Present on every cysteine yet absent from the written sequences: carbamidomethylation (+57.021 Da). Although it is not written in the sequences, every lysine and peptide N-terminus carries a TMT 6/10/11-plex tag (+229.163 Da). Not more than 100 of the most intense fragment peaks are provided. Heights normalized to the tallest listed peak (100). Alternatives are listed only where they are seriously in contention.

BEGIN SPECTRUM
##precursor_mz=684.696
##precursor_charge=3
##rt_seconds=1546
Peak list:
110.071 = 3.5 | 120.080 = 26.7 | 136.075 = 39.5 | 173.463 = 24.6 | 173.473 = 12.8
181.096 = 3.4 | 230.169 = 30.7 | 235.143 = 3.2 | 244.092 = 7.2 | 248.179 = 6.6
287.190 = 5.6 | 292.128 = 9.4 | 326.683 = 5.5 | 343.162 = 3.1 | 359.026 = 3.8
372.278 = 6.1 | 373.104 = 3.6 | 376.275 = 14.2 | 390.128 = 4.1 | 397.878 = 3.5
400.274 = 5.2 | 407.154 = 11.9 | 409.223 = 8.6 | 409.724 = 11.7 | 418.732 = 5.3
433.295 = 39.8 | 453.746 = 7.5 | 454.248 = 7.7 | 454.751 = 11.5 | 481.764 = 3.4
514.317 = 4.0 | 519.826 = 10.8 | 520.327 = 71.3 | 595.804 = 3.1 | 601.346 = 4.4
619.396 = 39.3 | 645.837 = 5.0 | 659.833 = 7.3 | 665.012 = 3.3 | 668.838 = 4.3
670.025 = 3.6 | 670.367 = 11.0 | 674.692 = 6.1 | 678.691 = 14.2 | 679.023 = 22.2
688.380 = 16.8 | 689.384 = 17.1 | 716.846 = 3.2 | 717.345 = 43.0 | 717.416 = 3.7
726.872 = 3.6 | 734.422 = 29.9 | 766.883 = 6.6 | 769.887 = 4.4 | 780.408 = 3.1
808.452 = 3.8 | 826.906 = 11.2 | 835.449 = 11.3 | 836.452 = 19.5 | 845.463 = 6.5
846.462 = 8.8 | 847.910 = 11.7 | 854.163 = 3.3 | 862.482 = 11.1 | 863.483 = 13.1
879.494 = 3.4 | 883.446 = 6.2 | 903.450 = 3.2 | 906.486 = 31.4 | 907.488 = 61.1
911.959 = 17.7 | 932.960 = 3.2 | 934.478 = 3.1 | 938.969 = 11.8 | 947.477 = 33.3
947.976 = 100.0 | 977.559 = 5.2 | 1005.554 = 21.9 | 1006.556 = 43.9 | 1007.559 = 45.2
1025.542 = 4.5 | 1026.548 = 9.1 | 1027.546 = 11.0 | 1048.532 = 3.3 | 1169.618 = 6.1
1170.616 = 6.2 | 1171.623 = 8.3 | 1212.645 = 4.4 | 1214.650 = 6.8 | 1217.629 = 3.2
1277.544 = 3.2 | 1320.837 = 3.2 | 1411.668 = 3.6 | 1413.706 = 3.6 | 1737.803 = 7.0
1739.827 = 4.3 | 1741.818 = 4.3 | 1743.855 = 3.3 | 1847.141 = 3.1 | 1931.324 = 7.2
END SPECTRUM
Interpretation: no confident match

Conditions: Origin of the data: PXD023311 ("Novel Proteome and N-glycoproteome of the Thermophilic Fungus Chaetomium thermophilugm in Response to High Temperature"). Sampled organism(s): Thermochaetoides thermophila. Proteolysis was carried out with trypsin. Which instrument and fragmentation? Q Exactive Plus and HCD.